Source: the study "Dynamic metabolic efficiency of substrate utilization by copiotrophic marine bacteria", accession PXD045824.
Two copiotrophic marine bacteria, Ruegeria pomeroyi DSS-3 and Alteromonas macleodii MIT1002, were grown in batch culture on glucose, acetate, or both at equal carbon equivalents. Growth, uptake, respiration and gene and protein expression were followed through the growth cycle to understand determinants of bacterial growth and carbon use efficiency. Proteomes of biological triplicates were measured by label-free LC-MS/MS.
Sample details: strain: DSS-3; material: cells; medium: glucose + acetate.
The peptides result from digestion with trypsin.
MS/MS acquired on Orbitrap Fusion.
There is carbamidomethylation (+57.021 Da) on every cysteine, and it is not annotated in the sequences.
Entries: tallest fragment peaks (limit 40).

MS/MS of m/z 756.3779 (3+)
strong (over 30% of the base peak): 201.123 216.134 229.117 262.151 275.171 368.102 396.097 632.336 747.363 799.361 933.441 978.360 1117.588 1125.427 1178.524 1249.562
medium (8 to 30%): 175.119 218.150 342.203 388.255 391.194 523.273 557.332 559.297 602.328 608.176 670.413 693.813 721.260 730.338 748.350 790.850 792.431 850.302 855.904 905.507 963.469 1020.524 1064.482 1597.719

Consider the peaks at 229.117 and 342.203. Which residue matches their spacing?
The residue mass of leucine or isoleucine (L/I) is 113.084, which matches the gap of 113.086.

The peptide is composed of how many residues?
Residue count: 19.

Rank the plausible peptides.
LDLSKLPNHANMWDQIESR [very high, 99%]

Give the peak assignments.
175.119 is y1, 262.151 is y2, 391.194 is y3, 632.336 is y5, 747.363 is y6, 933.441 is y7, 1064.482 is y8, 1178.524 is y9, 1249.562 is y10, 693.813 is y11^2+, 1597.719 is y13, 799.361 is y13^2+, 855.904 is y14^2+, 963.469 is y16^2+, 229.117 is b2, 342.203 is b3, 557.332 is b5, 670.413 is b6, 602.328 is b11^2+, 730.338 is y6-NH3, 790.850 is y13-NH3^2+, 201.123 is a2, 216.134 is internal SK

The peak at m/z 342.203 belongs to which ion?
The peak at m/z 342.203 belongs to b3, i.e. the first 3 residues (LDL), charge 1+.